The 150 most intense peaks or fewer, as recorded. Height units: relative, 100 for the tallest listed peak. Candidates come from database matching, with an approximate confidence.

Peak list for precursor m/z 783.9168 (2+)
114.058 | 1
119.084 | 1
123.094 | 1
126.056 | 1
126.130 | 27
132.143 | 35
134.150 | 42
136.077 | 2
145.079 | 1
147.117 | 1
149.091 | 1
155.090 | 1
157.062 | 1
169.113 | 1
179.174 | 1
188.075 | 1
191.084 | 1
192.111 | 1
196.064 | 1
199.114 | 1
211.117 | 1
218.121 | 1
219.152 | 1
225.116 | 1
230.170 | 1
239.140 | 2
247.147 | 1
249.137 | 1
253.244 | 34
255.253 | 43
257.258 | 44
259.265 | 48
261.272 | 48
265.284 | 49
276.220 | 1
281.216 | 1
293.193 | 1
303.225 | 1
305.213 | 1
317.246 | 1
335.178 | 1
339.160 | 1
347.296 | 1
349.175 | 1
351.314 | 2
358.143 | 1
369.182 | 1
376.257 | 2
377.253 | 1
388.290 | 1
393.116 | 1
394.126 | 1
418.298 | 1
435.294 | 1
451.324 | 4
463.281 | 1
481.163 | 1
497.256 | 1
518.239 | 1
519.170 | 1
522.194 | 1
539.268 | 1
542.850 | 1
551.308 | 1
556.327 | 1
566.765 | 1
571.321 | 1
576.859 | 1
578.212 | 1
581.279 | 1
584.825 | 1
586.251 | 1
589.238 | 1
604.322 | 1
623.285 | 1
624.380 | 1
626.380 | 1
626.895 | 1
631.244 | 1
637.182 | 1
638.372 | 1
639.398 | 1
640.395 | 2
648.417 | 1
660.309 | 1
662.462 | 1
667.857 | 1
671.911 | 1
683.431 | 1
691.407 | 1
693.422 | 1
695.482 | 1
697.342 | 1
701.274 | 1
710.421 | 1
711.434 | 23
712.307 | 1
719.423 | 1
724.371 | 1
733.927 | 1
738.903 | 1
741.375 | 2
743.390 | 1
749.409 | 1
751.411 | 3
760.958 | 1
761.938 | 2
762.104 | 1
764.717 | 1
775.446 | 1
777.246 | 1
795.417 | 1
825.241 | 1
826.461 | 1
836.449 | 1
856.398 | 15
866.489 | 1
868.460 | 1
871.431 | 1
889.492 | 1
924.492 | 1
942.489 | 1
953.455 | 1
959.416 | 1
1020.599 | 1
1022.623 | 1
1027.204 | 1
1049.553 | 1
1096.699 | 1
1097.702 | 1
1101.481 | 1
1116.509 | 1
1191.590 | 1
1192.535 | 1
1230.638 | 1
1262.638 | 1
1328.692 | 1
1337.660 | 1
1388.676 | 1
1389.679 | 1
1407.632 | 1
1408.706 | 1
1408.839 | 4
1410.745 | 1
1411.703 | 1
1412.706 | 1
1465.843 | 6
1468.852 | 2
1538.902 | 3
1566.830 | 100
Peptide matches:
* (tmtpro)-ASYDDPYK(tmtpro) (90%)
Modifications: a TMTpro tag on the N-terminus and a TMTpro tag on K8
Molecular formula: C59[13C]14H109N11[15N]4O22
Precursor mass error: -2.1 ppm
Share of listed intensity explained: 41%
Bond coverage: 6 of 7
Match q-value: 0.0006
Residues the ladder does not order: Y3-D4
Peak labels: 451.324 y1, 711.434 y3, 826.461 y4, 1191.590 y7, 376.257 b1, 463.281 b2, 741.375 b4, 856.398 b5, 953.455 b6, 1116.509 b7, 693.422 y3-H2O, 435.294 a2, 1566.830 p, 136.077 Y immonium, 305.213 cleaved tag, 126.130 tag reporter, 132.143 tag reporter, 134.150 tag reporter

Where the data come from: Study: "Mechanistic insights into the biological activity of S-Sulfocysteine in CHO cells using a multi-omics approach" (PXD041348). Source organism: Cricetulus griseus. Conditions of this sample: run type: fraction series; strain: CHO-K1 GS; material: cells; extract: tryptic peptides, high pH reversed-phase fraction; fraction: fraction 2. The proteins underwent trypsin digestion. Source instrument: timsTOF Pro.